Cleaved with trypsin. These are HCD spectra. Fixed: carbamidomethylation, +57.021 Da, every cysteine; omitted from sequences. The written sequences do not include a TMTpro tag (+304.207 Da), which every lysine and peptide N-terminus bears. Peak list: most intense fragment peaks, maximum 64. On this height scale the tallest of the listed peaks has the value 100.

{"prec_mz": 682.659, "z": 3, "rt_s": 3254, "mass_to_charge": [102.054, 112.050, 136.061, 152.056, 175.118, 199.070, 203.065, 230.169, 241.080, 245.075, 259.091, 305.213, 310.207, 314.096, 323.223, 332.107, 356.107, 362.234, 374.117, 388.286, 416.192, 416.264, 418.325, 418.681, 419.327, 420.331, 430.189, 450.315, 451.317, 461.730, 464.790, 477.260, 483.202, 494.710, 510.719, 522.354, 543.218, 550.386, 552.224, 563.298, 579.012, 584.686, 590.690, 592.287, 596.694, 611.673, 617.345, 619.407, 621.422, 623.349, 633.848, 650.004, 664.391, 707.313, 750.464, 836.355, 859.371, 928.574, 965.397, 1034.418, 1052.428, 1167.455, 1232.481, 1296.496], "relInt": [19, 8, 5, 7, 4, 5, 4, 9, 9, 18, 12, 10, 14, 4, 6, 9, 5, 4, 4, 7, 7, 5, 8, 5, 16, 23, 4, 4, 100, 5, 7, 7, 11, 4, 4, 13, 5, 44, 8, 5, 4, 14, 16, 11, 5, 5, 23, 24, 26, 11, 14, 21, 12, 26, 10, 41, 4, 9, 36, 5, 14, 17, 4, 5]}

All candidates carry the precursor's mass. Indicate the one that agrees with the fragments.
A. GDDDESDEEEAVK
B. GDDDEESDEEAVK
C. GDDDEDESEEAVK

Candidate B: GDDDEESDEEAVK. Looking at matched b and y ions, we get 11 for A, 13 for B and 11 for C.

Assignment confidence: firm, 99%
Assignments: y1 = 451.32, y2 = 550.39, b5 = 836.36, b6 = 965.40, b4 = 707.31, y3 = 621.42, Imm-E = 102.05, internal-DE = 245.08, b8 = 1167.46, b7 = 1052.43, internal-EE = 259.09, b3 = 592.29, cleaved tag = 305.21, y4 = 750.46, internal-ESD = 332.11, internal-EE-18 = 241.08, b2 = 477.26, internal-DEE-18 = 356.11, b7-18 = 1034.42, b9 = 1296.50, internal-DEE = 374.12, internal-ESD-18 = 314.10, b1 = 362.23, internal-SD = 203.07